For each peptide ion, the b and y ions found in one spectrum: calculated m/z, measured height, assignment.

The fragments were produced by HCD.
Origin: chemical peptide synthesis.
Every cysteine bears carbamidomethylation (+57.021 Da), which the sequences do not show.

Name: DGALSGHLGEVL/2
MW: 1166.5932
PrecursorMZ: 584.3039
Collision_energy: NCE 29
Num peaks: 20
132.1019 55 y1
173.0557 52 b2
231.1703 23 y2
244.0928 100 b3
357.1768 11 b4
444.2089 4 b5
462.7611 6 y9 2+
469.2223 9 b10 2+
518.7565 5 b11 2+
530.3184 3 y5
638.2892 7 b7
667.3774 6 y6
724.3988 15 y7
751.3734 9 b8
808.3948 5 b9
811.4308 58 y8
924.5149 32 y9
937.4374 83 b10
995.5520 3 y10
1036.5059 33 b11

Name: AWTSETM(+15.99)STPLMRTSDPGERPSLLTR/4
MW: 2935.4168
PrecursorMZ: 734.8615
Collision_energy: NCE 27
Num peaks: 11
258.1237 14 b2
359.1714 3 b3
563.3224 100 y10 2+
642.6790 1 y17 3+
705.3723 2 y19 3+
754.3841 3 y20 3+
788.0667 8 y21 3+
831.0808 4 y22 3+
860.0915 9 y23 3+
887.7598 2 b24 3+
893.7740 24 y24 3+

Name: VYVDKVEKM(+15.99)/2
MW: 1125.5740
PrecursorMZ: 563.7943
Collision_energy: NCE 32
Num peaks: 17
166.0532 77 y1
263.1390 95 b2
294.1482 32 y2
325.6807 10 y5 2+
362.2074 7 b3
383.1942 13 y6 2+
423.1908 29 y3
432.7284 35 y7 2+
514.2601 63 y8 2+
522.2592 23 y4
605.3293 16 b5
650.3542 35 y5
704.3978 13 b6
765.3811 85 y6
833.4404 10 b7
864.4495 100 y7
1027.5128 26 y8

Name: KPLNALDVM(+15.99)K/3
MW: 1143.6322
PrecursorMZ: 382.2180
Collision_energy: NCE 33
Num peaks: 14
147.1128 23 y1
226.1550 14 b2
227.1446 2 b4 2+
254.6254 1 y4 2+
294.1482 43 y2
311.1674 1 y5 2+
339.2391 11 b3
393.2166 23 y3
453.2820 23 b4
508.2436 58 y4
524.3191 100 b5
621.3276 5 y5
692.3647 1 y6
752.4301 2 b7